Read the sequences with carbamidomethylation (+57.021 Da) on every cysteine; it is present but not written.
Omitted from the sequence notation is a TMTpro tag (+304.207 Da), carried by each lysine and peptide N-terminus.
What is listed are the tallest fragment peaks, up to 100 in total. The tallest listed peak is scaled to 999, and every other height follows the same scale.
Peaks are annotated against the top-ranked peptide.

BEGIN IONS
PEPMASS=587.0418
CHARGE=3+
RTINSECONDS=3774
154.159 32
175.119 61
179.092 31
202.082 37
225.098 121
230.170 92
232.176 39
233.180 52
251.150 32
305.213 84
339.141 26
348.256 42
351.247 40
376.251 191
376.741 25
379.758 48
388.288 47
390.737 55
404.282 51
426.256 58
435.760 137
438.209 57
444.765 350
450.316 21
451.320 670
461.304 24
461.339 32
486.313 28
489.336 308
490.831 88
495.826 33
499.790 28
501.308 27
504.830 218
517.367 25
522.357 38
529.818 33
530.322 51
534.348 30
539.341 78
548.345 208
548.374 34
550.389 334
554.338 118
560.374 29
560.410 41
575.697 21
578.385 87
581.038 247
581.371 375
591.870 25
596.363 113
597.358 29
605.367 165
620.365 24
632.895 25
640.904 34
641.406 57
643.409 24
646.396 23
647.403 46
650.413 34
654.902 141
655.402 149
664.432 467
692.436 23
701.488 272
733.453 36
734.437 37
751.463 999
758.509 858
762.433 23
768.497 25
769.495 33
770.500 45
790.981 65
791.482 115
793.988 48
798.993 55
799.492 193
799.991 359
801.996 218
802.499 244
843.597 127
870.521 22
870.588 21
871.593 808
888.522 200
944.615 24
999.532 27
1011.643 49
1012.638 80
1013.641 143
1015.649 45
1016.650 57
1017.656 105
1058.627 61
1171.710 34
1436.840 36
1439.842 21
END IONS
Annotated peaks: 451.320 is y1, 550.389 is y2, 664.432 is y3, 751.463 is y4, 888.522 is y5, 444.765 is y5++, 501.308 is y6++, 1058.627 is y7, 529.818 is y7++, 1171.710 is y8, 692.436 is y10++, 376.251 is b1, 489.336 is b2, 701.488 is b4, 758.509 is b5, 871.593 is b6, 504.830 is b7++, 548.345 is b8++, 605.367 is b9++, 654.902 is b10++, 647.403 is y3-NH3, 733.453 is y4-H2O, 734.437 is y4-NH3, 435.760 is y5-H2O++, 495.826 is b7-H2O++, 539.341 is b8-H2O++, 596.363 is b9-H2O++, 348.256 is a1, 461.339 is a2, 560.410 is a3, 843.597 is a6, 581.038 is parent-H2O+++, 581.371 is parent-NH3+++, 202.082 is SN internal, 225.098 is HS internal, 251.150 is LH internal, 339.141 is HSN internal, 438.209 is HSNV internal, 305.213 is cleaved tag, 655.402 is b10++ 13C
Top candidate: ALVLGLHSNVK - 0.99
Elemental formula: C68[13C]14H141N17[15N]4O20
Theoretical neutral mass: 1758.1013 Da
Precursor mass error: +1.3 ppm
Share of listed intensity explained: 70%
Bond coverage: 10 of 10
Cleavage: one end was not made by the enzyme
Order not fixed by the main ion series: none

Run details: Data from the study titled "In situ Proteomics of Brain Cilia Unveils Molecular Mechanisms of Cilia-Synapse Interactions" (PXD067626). Sample from Mus musculus. Sample details: extract: streptavidin-enriched biotinylated proteins; fraction: fraction 11. The protein sample was treated with trypsin for digestion. The method of fragmentation was HCD.